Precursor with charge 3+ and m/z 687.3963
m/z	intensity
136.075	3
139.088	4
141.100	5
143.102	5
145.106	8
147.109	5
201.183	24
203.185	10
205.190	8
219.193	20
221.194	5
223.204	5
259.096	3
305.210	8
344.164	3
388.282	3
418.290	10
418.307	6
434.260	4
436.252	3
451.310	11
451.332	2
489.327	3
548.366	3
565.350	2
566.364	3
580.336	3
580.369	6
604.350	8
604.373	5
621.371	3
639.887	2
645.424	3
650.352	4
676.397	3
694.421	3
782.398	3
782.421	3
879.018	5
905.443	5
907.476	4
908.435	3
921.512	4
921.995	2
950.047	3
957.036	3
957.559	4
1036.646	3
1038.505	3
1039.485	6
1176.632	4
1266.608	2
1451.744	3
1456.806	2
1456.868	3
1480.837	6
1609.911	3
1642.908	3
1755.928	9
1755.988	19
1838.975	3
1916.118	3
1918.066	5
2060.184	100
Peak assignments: 451.310 = y1 +K(itraq8) | 580.369 = y2 +E | 782.421 = y4 +SD | 1456.868 = y7 +K(itraq8)LE | 1642.908 = y9 +AD | 418.290 = b1 +(itraq8)-L | 489.327 = b2 +A | 604.350 = b3 +D | 1036.646 = b4 +K(itraq8) | 639.887 = b6²⁺ +LE | 1480.837 = b8 +SD | 1609.911 = b9 +E | 566.364 = b5-H2O²⁺ | 2060.184 = precursor | 305.210 = tag ion
Peptide call: (itraq8)-LADK(itraq8)LESDEK(itraq8)
ID confidence: 0.99
PTMs: an iTRAQ 8-plex tag on the N-terminus, an iTRAQ 8-plex tag on K4 and an iTRAQ 8-plex tag on K10; Chemical formula: C69[13C]21H154N21[15N]3O29; Error: -12.5 ppm; Bond coverage: 7 of 9; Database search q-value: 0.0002; Measured neutral mass: 2059.167 Da

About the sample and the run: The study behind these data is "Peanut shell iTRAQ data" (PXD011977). The sample derives from Arachis hypogaea. Conditions of this sample: run type: fraction series; material: shell; extract: high-pH reversed-phase peptide fraction; itraq channels: mixed treatment conditions. Digestion of the proteins employed trypsin. What were the spectra measured on? TripleTOF 5600.